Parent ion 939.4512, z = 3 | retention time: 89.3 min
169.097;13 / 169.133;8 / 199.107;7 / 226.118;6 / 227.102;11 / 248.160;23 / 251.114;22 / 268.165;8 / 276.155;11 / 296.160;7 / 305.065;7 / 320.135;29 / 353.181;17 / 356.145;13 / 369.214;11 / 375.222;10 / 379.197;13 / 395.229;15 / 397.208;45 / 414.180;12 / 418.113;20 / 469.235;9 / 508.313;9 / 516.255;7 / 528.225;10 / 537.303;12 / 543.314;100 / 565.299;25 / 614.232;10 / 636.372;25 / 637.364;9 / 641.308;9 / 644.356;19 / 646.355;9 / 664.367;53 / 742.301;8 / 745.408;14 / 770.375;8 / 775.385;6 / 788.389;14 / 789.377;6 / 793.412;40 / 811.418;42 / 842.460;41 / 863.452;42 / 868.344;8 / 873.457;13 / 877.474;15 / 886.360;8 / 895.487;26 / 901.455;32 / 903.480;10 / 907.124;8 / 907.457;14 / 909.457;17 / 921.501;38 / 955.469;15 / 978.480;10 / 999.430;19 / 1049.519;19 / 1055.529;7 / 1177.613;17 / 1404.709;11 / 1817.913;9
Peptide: [Acetyl]-AHS[Phospho]PVQSGLPGMQNLKADPEELFTK [0.99]
PTMs: acetylation on the N-terminus and phosphorylation on S3 | Chemical formula: C120H191N32O42PS | Share of listed intensity explained: 33% | Bonds covered: 12 of 24 | Protein match: Serine/threonine-protein kinase 24 (Stk24, Q99KH8) | Protein positions: 2-26 | Organism: Mus musculus | Order taken from the database: A1-H2, P4-V5, S7-L9, P10-L15, P19-E21, T24-K25
Peaks accounted for:
m/z 248.160: y2
m/z 251.114: b2
m/z 268.165: internal-GLP
m/z 320.135: b3-H3PO4
m/z 356.145: internal-PEE
m/z 395.229: y3
m/z 414.180: internal-PGMQ
m/z 418.113: b3
m/z 508.313: y4
m/z 516.255: b5-H3PO4
m/z 528.225: internal-PGMQN
m/z 614.232: b5
m/z 641.308: internal-PGMQNL
m/z 742.301: b6
m/z 863.452: y7
m/z 868.344: b8-H2O
m/z 901.455: b9-H3PO4
m/z 909.457: y16^2
m/z 978.480: y8
m/z 999.430: b9
m/z 1049.519: y9
m/z 1055.529: b11-H3PO4
m/z 1177.613: y10
m/z 1817.913: y16

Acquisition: The sample is from Mus musculus. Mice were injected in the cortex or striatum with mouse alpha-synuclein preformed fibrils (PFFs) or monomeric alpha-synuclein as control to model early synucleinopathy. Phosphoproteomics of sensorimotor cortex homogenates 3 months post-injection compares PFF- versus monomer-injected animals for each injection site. The sample: strain: C57; material: sensorimotor cortex homogenate; treatment: alpha-synuclein preformed fibrils; time: 3 months post-injection; extract: phosphopeptide enrichment (PolyMAC). Digested with trypsin. Acquisition details: instrument Orbitrap Fusion Lumos, fragmentation HCD.